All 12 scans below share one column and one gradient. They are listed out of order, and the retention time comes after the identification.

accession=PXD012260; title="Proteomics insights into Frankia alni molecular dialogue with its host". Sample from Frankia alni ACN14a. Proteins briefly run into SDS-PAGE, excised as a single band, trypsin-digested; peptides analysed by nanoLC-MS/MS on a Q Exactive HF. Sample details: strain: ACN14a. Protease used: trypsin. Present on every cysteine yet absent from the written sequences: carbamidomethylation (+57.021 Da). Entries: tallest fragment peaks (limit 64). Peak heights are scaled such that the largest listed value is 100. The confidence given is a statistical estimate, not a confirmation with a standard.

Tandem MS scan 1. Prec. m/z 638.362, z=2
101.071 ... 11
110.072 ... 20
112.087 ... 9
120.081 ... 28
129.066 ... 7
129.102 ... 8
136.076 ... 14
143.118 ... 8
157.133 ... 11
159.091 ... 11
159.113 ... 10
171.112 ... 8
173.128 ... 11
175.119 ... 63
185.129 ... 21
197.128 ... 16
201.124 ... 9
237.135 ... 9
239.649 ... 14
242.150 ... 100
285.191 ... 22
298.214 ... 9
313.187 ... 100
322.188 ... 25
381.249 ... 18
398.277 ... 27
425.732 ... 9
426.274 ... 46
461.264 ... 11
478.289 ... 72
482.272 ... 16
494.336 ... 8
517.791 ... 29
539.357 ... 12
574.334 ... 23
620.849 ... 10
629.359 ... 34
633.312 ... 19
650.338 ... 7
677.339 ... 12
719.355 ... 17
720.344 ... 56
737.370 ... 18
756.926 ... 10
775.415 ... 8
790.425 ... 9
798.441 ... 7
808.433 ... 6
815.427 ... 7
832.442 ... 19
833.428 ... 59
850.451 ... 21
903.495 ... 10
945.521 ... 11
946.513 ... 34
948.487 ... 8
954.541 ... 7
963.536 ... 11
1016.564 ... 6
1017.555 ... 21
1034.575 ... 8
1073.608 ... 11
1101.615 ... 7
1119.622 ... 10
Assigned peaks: y(1) 175.119 | y(2) 322.188 | y(3) 478.289 | y(5) 650.338 | y(6) 737.370 | y(7) 850.451 | y(7)++ 425.732 | y(8) 963.536 | y(8)++ 482.272 | y(9) 1034.575 | y(9)++ 517.791 | y(10)++ 574.334 | b(2) 129.066 | b(3) 242.150 | b(4) 313.187 | b(5) 426.274 | b(6) 539.357 | b(9) 798.441 | b(10) 954.541 | b(11) 1101.615 | y(3)-NH3 461.264 | y(5)-NH3 633.312 | y(6)-H2O 719.355 | y(6)-NH3 720.344 | y(7)-H2O 832.442 | y(7)-NH3 833.428 | y(8)-H2O 945.521 | y(8)-NH3 946.513 | y(9)-H2O 1016.564 | y(9)-NH3 1017.555 | a(2) 101.071 | a(4) 285.191 | a(5) 398.277 | a(11) 1073.608 | prec-H2O++ 629.359 | internal AL-CO 157.133 | internal LS-CO 173.128 | internal AL 185.129 | internal LS 201.124 | internal LAL 298.214 | imm. R-NH3 112.087 | imm. F 120.081
Best candidate: GALALLSGDRFR [0.99]
Retention time: 45.1 min

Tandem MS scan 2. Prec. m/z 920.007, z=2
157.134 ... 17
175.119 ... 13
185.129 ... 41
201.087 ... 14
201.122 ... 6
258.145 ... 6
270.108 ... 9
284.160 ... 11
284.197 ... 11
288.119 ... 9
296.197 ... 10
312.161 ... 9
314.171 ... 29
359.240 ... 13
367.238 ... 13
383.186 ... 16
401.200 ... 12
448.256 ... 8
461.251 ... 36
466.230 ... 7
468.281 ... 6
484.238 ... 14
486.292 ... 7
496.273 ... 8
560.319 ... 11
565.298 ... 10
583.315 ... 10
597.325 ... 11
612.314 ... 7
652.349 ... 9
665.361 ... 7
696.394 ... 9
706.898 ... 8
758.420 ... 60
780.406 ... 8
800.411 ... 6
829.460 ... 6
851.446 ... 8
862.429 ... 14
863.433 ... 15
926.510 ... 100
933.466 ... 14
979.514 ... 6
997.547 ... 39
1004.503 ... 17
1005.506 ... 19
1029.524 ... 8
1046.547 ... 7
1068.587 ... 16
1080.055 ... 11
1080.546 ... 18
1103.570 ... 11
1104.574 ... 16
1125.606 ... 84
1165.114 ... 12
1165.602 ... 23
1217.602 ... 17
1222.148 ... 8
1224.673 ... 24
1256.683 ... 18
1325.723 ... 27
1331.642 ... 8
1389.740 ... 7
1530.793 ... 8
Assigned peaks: y(3) 461.251 | y(4) 560.319 | y(6) 758.420 | y(7) 829.460 | y(8) 926.510 | y(9) 997.547 | y(10) 1068.587 | y(11) 1125.606 | y(12) 1224.673 | y(13) 1325.723 | b(2) 185.129 | b(3) 314.171 | b(4) 401.200 | y(2)-NH3 258.145 | b(5)-H2O 496.273 | b(6)-H2O 597.325 | b(7)-H2O 696.394 | a(2) 157.134 | internal AE 201.087 | internal SL 201.122 | internal AES-H2O 270.108 | internal AES 288.119 | internal PTVWQ 612.314 | internal PAPTVW 652.349
Best candidate: IAESLTVGAAPAPTVWQK [0.99]
Retention time: 49.7 min

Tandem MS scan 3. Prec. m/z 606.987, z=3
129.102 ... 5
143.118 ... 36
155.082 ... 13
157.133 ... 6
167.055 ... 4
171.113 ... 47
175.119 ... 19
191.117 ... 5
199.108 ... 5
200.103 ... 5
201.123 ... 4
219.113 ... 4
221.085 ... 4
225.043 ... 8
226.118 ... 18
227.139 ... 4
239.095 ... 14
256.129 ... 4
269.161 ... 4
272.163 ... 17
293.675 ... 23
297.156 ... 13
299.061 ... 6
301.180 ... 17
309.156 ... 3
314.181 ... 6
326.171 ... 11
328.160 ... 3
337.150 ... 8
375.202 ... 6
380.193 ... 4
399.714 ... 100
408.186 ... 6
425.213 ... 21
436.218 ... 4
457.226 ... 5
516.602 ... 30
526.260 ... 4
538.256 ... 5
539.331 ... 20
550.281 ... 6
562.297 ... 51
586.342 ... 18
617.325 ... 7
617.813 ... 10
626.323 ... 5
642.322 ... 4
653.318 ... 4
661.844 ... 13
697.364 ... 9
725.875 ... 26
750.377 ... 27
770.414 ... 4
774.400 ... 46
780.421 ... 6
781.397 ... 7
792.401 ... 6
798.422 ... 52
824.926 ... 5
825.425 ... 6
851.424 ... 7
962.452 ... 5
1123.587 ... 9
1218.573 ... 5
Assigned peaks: y(1) 175.119 | y(5) 586.342 | y(5)++ 293.675 | y(7) 798.422 | y(7)++ 399.714 | y(8)++ 457.226 | y(10) 1123.587 | y(10)++ 562.297 | y(11)++ 626.323 | y(12)++ 661.844 | y(13)++ 697.364 | y(14)++ 725.875 | y(15)+++ 516.602 | y(16)++ 824.926 | b(2) 171.113 | b(3) 272.163 | b(16)++ 774.400 | y(7)-NH3 781.397 | y(11)-H2O++ 617.325 | y(11)-NH3++ 617.813 | a(2) 143.118 | internal PG 155.082 | internal TP 199.108 | internal AQ 200.103 | internal VT 201.123 | internal QP 226.118 | internal TPG 256.129 | internal AQP 297.156 | internal PID 326.171 | internal GAAQ 328.160 | internal PGAAQ 425.213 | y(16)++ isotope 825.425
Best candidate: AVTPGAAQPIDPDTGRPR [0.99]
Retention time: 26.4 min

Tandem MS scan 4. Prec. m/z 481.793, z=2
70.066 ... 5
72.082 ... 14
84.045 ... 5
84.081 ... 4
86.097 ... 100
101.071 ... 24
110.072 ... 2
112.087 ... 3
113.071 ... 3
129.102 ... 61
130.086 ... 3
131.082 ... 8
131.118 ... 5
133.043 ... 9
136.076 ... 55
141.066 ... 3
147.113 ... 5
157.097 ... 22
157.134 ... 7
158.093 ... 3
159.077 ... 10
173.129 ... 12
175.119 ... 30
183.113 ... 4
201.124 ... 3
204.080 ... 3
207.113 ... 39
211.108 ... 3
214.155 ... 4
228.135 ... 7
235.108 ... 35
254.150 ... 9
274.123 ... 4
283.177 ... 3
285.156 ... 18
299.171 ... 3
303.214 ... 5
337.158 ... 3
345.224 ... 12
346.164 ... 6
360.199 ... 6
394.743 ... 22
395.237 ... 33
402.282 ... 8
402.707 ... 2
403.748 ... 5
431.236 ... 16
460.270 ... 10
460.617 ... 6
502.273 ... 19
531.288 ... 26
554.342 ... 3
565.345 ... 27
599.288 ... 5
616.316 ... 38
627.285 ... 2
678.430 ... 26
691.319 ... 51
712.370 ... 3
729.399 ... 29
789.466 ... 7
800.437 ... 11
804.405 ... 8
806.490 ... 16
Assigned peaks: y(1) 175.119 | y(2) 303.214 | y(3) 402.282 | y(4) 565.345 | y(4)++ 283.177 | y(5) 678.430 | y(6) 806.490 | y(6)++ 403.748 | b(2) 157.097 | b(3) 285.156 | y(1)-NH3 158.093 | y(6)-NH3 789.466 | y(6)-NH3++ 395.237 | a(2) 129.102 | internal VQ 228.135 | imm. V 72.082 | imm. Q-NH3 84.045 | imm. K-NH3 84.081 | imm. L/I 86.097 | imm. Q 101.071 | imm. R-NH3 112.087 | imm. Y 136.076
Best candidate: GVQLYVKR [0.99]
Probable co-eluting peptide: YALNAANAR, charge 2, m/z 482.25; its peaks: b(2) 235.108 | y(3) 360.199 | y(4) 431.236 | y(5) 502.273 | y(6) 616.316 | y(7) 729.399 | y(8) 800.437
Retention time: 22.2 min

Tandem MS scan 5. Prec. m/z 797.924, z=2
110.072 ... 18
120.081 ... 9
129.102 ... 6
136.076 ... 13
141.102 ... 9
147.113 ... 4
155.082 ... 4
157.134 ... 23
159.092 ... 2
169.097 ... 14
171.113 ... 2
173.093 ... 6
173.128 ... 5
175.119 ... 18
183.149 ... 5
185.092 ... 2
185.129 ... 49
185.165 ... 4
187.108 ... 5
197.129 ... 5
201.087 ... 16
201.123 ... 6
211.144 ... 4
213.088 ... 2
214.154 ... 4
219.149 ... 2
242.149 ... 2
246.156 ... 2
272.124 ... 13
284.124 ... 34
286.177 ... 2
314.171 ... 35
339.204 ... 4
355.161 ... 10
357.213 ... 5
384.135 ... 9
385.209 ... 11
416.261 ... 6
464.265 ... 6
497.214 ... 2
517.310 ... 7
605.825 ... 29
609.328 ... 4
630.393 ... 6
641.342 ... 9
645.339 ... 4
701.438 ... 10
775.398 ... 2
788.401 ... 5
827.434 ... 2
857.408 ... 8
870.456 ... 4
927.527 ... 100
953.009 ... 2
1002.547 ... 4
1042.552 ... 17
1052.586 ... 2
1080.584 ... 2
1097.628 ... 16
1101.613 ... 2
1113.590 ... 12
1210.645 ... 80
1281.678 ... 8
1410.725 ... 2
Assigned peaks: y(1) 175.119 | y(2) 246.156 | y(4) 416.261 | y(5) 517.310 | y(6) 630.393 | y(7) 701.438 | y(9) 927.527 | y(9)++ 464.265 | y(10) 1042.552 | y(11) 1113.590 | y(12) 1210.645 | y(12)++ 605.825 | y(13) 1281.678 | y(13)++ 641.342 | y(14) 1410.725 | b(2) 185.129 | b(3) 314.171 | b(4) 385.209 | a(2) 157.134 | a(3) 286.177 | a(4) 357.213 | internal AP-CO 141.102 | internal AP 169.097 | internal GL 171.113 | internal AE-CO 173.093 | internal DP-CO 185.092 | internal AE 201.087 | internal DP 213.088 | internal GLA 242.149 | internal AEA 272.124 | internal PAD 284.124 | internal APAD 355.161
Best candidate: LAEAPADPEALTGLAR [0.99]
Retention time: 49.6 min

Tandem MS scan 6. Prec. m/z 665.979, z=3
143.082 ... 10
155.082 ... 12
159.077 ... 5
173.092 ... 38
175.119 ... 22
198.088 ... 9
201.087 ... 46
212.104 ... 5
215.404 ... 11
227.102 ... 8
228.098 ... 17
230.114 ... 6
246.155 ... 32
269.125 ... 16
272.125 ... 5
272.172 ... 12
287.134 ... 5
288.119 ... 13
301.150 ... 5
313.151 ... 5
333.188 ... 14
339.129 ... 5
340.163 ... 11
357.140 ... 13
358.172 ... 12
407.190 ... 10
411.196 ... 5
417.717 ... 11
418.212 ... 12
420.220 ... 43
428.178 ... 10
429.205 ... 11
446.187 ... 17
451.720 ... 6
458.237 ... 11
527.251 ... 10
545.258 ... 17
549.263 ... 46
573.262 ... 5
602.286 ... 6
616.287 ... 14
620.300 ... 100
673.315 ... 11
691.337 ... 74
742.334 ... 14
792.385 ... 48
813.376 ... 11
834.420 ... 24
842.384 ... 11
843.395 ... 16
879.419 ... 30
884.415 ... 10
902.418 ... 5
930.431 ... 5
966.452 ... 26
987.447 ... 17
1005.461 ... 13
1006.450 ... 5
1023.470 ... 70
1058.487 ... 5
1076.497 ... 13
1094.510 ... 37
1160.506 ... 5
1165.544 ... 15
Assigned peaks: y(1) 175.119 | y(2) 246.155 | y(3) 333.188 | y(4) 420.220 | y(5) 549.263 | y(6) 620.300 | y(7) 691.337 | y(8) 792.385 | y(9) 879.419 | y(10) 966.452 | y(11) 1023.470 | y(12) 1094.510 | y(13) 1165.544 | b(2) 201.087 | b(3) 288.119 | b(5) 446.187 | b(6) 545.258 | b(8) 673.315 | b(11) 902.418 | y(11)-H2O 1005.461 | y(11)-NH3 1006.450 | y(12)-H2O 1076.497 | b(4)-H2O 357.140 | b(5)-H2O 428.178 | b(6)-H2O 527.251 | b(9)-H2O 742.334 | b(10)-H2O 813.376 | b(11)-H2O 884.415 | a(2) 173.092 | internal AA 143.082 | internal SA 159.077 | internal ASA-H2O 212.104 | internal ASA 230.114 | internal AAE 272.125 | internal GASA 287.134 | internal ASAA 301.150
Best candidate: AESSAVGASAAAGSSTAAESSAR [0.99]
Retention time: 21.9 min

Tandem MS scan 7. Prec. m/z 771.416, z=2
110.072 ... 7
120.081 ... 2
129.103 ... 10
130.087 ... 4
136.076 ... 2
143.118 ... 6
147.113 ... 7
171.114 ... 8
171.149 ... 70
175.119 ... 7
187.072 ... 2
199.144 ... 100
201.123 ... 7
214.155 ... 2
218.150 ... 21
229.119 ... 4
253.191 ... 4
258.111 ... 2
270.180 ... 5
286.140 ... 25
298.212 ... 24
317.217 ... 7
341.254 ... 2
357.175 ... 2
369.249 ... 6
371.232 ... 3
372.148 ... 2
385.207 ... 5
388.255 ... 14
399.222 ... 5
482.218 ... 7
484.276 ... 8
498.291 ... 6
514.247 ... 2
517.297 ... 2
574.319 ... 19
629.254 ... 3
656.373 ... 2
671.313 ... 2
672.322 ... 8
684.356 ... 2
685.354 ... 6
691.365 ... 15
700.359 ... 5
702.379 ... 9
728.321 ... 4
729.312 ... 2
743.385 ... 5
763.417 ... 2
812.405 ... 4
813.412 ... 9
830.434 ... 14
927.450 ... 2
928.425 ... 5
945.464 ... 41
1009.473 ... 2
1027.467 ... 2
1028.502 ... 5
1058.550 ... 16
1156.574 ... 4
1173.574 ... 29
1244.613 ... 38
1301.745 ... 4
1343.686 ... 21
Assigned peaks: y(1) 147.113 | y(2) 218.150 | y(3) 317.217 | y(4) 388.255 | y(5) 517.297 | y(6) 574.319 | y(7) 702.379 | y(8) 830.434 | y(9) 945.464 | y(10) 1058.550 | y(11) 1173.574 | y(12) 1244.613 | y(13) 1343.686 | b(2) 199.144 | b(3) 298.212 | b(4) 369.249 | b(5) 484.276 | y(1)-H2O 129.103 | y(1)-NH3 130.087 | y(2)-NH3 201.123 | y(4)-NH3 371.232 | y(7)-NH3 685.354 | y(8)-NH3 813.412 | y(9)-H2O 927.450 | a(2) 171.149 | a(4) 341.254 | internal VA-CO 143.118 | internal VA 171.114 | internal AD 187.072 | internal DI 229.119 | internal GEA 258.111 | internal VVA 270.180 | internal VAD 286.140 | internal IDQ 357.175 | internal DQQ 372.148 | internal VVAD 385.207 | internal VADI 399.222
Best candidate: VVVADIDQQGEAVAK [0.90]
Retention time: 35.3 min

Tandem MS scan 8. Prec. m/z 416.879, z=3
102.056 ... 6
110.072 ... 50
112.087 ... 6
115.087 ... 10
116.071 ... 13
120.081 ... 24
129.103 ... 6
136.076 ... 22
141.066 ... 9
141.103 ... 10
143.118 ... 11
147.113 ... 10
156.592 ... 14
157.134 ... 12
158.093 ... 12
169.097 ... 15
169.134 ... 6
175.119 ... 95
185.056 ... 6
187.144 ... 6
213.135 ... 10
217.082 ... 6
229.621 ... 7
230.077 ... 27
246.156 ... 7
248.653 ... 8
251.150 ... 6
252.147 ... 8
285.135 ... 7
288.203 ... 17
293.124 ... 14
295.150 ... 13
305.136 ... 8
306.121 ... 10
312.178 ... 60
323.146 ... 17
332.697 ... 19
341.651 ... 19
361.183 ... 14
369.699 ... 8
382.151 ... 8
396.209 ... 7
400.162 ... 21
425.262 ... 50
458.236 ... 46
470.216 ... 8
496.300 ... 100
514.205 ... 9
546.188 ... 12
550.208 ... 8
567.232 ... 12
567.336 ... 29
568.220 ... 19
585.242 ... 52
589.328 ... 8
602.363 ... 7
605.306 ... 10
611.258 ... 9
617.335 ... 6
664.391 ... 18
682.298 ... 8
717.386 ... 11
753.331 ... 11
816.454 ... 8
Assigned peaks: y(1) 175.119 | y(2) 312.178 | y(2)++ 156.592 | y(3) 425.262 | y(3)++ 213.135 | y(4) 496.300 | y(4)++ 248.653 | y(5) 567.336 | y(6) 664.391 | y(6)++ 332.697 | b(3) 323.146 | b(4) 470.216 | b(5) 585.242 | b(5)++ 293.124 | b(6) 682.298 | b(6)++ 341.651 | b(7) 753.331 | b(3)-H2O 305.136 | b(3)-NH3 306.121 | b(5)-H2O 567.232 | b(5)-NH3 568.220 | a(2) 158.093 | a(3) 295.150 | internal PA-CO 141.103 | internal PA 169.097 | internal IH 251.150 | internal HF 285.135 | internal HFD 400.162 | internal NHFD 514.205 | imm. H 110.072 | imm. R-NH3 112.087 | imm. F 120.081
Best candidate: ANHFDPAAIHR [0.99]
Retention time: 20.7 min

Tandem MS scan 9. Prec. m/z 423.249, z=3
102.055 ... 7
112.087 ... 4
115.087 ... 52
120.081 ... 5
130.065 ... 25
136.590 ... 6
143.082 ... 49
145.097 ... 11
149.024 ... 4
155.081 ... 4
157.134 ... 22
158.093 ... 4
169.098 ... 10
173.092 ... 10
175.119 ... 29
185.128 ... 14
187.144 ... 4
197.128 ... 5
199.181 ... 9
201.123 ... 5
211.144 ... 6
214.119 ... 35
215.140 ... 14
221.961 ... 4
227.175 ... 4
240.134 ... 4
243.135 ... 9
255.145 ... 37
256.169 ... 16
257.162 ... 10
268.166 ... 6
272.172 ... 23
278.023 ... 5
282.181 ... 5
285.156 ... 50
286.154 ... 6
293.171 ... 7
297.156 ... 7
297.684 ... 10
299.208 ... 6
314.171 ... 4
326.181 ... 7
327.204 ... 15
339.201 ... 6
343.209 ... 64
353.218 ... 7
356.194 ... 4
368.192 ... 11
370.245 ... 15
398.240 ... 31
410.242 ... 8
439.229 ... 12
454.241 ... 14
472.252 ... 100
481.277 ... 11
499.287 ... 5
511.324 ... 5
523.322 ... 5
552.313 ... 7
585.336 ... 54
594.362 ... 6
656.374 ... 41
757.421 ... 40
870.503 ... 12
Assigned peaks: y(1) 175.119 | y(2) 272.172 | y(2)++ 136.590 | y(3) 343.209 | y(4) 472.252 | y(5) 585.336 | y(5)++ 293.171 | y(6) 656.374 | y(7) 757.421 | y(8) 870.503 | b(2) 143.082 | b(3) 214.119 | b(4) 285.156 | b(5) 398.240 | b(6) 511.324 | y(1)-NH3 158.093 | y(2)-NH3 255.145 | y(3)-NH3 326.181 | y(4)-H2O 454.241 | b(7)-H2O 594.362 | a(2) 115.087 | a(4) 257.162 | a(5) 370.245 | internal TA-CO 145.097 | internal TA-H2O 155.081 | internal AI-CO 157.134 | internal AP 169.098 | internal TA 173.092 | internal AI 185.128 | internal IT-CO 187.144 | internal IT-H2O 197.128 | internal II-CO 199.181 | internal IT 215.140 | internal II 227.175 | internal LE 243.135 | internal ALE 314.171 | internal AAAI 327.204 | imm. E 102.055 | imm. R-NH3 112.087
Best candidate: AAAAIITALEAPR [0.99]
Retention time: 51.6 min

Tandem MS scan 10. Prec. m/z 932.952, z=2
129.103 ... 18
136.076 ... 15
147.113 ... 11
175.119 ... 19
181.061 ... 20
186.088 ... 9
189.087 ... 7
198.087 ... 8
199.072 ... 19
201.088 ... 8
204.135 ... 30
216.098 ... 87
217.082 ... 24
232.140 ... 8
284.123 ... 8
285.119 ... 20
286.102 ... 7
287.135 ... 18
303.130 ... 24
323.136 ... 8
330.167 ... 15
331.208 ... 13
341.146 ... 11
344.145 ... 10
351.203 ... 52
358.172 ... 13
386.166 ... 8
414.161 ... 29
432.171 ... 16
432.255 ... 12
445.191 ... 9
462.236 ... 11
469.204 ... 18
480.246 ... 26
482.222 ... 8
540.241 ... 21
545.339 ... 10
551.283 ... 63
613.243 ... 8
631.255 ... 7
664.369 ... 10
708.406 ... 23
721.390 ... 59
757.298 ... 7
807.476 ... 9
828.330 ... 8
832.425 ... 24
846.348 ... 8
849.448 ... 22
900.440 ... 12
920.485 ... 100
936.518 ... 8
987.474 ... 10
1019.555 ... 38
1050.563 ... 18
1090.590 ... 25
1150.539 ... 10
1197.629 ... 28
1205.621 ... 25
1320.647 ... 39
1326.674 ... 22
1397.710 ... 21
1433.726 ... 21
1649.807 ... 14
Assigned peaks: y(1) 147.113 | y(2) 204.135 | y(3) 351.203 | y(4) 480.246 | y(5) 551.283 | y(6) 664.369 | y(7) 721.390 | y(8) 849.448 | y(9) 920.485 | y(10) 1019.555 | y(11) 1090.590 | y(12) 1205.621 | y(13) 1320.647 | y(14) 1433.726 | y(16) 1649.807 | b(2) 216.098 | b(3) 303.130 | b(4) 432.171 | b(8) 846.348 | y(1)-H2O 129.103 | y(4)-H2O 462.236 | y(8)-NH3 832.425 | b(2)-H2O 198.087 | b(2)-NH3 199.072 | b(3)-H2O 285.119 | b(3)-NH3 286.102 | b(4)-H2O 414.161 | b(7)-H2O 757.298 | b(8)-H2O 828.330 | internal QG 186.088 | internal SE-CO 189.087 | internal AE 201.088 | internal SE 217.082 | internal SEL 330.167 | internal LDD 344.145 | internal SELD 445.191
Best candidate: SQSELDDAVAQGIAEFGK [0.99]
Retention time: 56.1 min

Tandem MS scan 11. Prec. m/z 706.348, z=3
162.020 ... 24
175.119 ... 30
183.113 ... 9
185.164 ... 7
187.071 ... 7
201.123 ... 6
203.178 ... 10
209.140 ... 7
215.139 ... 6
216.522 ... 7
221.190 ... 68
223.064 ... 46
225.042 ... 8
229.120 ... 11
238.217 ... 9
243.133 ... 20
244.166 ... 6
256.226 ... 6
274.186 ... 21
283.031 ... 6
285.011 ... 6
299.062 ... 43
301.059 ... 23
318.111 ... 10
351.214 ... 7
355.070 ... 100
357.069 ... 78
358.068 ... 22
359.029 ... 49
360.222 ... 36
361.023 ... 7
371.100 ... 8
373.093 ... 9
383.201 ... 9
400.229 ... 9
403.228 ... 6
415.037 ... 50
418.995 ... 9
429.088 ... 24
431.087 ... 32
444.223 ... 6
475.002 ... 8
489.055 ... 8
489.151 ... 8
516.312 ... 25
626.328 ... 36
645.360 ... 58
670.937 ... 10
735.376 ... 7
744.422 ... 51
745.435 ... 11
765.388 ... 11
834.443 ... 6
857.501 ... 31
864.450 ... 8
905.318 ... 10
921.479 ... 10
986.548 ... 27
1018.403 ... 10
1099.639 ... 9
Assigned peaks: y(1) 175.119 | y(2) 274.186 | y(3) 403.228 | y(4) 516.312 | y(5) 645.360 | y(6) 744.422 | y(7) 857.501 | y(8) 986.548 | y(9) 1099.639 | b(2) 187.071 | b(3) 318.111 | b(8) 905.318 | b(9) 1018.403
Best candidate: ADMVDDEEILELVELEVR [0.99]
Retention time: 66.1 min

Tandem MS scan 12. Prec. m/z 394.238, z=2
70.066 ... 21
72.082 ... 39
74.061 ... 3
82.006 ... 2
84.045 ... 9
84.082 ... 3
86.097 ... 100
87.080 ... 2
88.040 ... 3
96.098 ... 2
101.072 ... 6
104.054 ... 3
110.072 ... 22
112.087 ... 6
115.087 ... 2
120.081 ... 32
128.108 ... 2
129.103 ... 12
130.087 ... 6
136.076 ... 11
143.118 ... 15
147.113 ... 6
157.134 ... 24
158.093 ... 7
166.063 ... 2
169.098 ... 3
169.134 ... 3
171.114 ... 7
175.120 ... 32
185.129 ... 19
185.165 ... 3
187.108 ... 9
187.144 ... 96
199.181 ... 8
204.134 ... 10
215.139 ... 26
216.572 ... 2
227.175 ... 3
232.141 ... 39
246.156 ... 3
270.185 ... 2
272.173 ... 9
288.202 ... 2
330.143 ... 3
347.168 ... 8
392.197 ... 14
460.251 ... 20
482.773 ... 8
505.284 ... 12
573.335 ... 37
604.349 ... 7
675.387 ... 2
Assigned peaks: y(1) 175.120 | y(2) 232.141 | y(3) 347.168 | y(4) 460.251 | y(5) 573.335 | b(2) 215.139 | y(1)-NH3 158.093 | y(3)-NH3 330.143 | a(1) 74.061 | a(2) 187.144 | internal LL-CO 199.181 | internal LL 227.175 | imm. L/I 86.097 | imm. D 88.040 | imm. R-NH3 112.087
Best candidate: TLLLDGR [0.99]
Retention time: 36.3 min